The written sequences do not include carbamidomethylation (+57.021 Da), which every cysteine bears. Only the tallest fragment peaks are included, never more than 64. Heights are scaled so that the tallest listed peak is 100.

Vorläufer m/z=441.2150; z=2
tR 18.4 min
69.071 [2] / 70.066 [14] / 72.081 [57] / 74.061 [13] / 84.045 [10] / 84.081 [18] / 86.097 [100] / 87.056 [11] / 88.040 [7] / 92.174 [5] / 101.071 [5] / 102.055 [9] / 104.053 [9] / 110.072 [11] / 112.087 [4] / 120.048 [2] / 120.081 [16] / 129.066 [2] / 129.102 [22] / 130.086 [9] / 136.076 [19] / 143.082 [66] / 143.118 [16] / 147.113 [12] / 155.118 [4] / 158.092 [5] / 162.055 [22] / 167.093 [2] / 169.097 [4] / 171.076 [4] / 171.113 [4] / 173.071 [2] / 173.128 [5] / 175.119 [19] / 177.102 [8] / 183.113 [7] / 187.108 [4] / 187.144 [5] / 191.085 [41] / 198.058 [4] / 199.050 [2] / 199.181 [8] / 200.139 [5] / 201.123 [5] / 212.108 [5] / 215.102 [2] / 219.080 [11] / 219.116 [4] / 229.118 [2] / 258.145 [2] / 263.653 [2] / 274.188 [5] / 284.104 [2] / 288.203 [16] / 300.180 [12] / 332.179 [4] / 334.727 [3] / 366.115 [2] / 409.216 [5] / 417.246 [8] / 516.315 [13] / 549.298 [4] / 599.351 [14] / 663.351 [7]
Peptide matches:
- SMM[Oxidation]VEIR | 0.99
Theoretical neutral mass: 880.4147 Da | Precursor error: +0.9 ppm | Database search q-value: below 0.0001 | From protein: Succinate dehydrogenase flavoprotein subunit (sdhA, B6EHV2) | Species: Aliivibrio salmonicida
Peak identities:
69.071 [2] ? / 70.066 [14] ? / 72.081 [57] Imm-V / 74.061 [13] ? / 84.045 [10] Imm-E-H2O / 84.081 [18] ? / 86.097 [100] Imm-L/I / 87.056 [11] ? / 88.040 [7] ? / 92.174 [5] ? / 101.071 [5] ? / 102.055 [9] Imm-E / 104.053 [9] Imm-M / 110.072 [11] ? / 112.087 [4] Imm-R-NH3 / 120.048 [2] ? / 120.081 [16] ? / 129.066 [2] ? / 129.102 [22] ? / 130.086 [9] ? / 136.076 [19] ? / 143.082 [66] ? / 143.118 [16] ? / 147.113 [12] ? / 155.118 [4] ? / 158.092 [5] y1-NH3 / 162.055 [22] ? / 167.093 [2] ? / 169.097 [4] ? / 171.076 [4] ? / 171.113 [4] ? / 173.071 [2] ? / 173.128 [5] ? / 175.119 [19] y1 / 177.102 [8] ? / 183.113 [7] ? / 187.108 [4] ? / 187.144 [5] ? / 191.085 [41] a2 / 198.058 [4] ? / 199.050 [2] ? / 199.181 [8] ? / 200.139 [5] ? / 201.123 [5] int VE-CO / 212.108 [5] ? / 215.102 [2] ? / 219.080 [11] b2 / 219.116 [4] ? / 229.118 [2] int VE / 258.145 [2] ? / 263.653 [2] ? / 274.188 [5] ? / 284.104 [2] ? / 288.203 [16] y2 / 300.180 [12] y5-CH4SO 2+ / 332.179 [4] y5 2+ / 334.727 [3] ? / 366.115 [2] b3 / 409.216 [5] precursor-CH4SO 2+ / 417.246 [8] y3 / 516.315 [13] y4 / 549.298 [4] ? / 599.351 [14] y5-CH4SO / 663.351 [7] y5

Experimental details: The origin of the sample is Aliivibrio salmonicida LFI1238. Sample details: strain: LFI1238; medium: minimal medium with 1% beta-chitin as sole carbon source; time: mid-exponential phase. Digestion enzyme: trypsin. Recorded with HCD fragmentation (instrument: Q Exactive).